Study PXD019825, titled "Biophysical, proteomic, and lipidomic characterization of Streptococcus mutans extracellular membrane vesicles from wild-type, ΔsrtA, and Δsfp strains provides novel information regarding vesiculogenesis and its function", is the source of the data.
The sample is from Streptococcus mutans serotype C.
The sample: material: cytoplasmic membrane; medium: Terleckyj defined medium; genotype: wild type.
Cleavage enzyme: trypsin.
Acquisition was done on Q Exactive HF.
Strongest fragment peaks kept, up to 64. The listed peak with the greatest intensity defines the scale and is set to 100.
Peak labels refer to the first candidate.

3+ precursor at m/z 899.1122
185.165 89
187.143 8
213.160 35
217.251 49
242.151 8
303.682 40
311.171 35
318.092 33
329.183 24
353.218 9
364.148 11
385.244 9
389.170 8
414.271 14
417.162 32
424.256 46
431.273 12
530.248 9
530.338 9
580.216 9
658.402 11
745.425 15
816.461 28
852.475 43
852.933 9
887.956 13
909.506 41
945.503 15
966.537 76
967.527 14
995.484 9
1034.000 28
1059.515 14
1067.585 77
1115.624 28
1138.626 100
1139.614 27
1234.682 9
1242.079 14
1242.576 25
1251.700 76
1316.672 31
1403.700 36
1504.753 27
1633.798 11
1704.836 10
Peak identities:
ion	m/z
a_2	185.165
b_2	213.160
internal SDD	318.092
internal YEA	364.148
internal VSDD	417.162
y_3	431.273
b_5	530.248
y_4	530.338
y_5	658.402
y_6	745.425
y_7	816.461
y_17 2+	887.956
y_8	945.503
y_19 2+	1034.000
y_10	1115.624
y_23 2+	1242.079
y_23 2+ 13C	1242.576
y_12	1316.672
y_13	1403.700
y_14	1504.753
Shortlist:
1. LVSDDVYEAAQTSSNGLEASQVQKR	0.99
Precursor error: +1.9 ppm
Bond coverage: 14 of 24
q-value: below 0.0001
Taxon: Streptococcus mutans
Precursor neutral mass: 2694.315 Da
Order not shown by the fragments: L1-V2, S3-D5, Y7-E8, A9-Q11, S14-N15, G16-L17, Q23-R25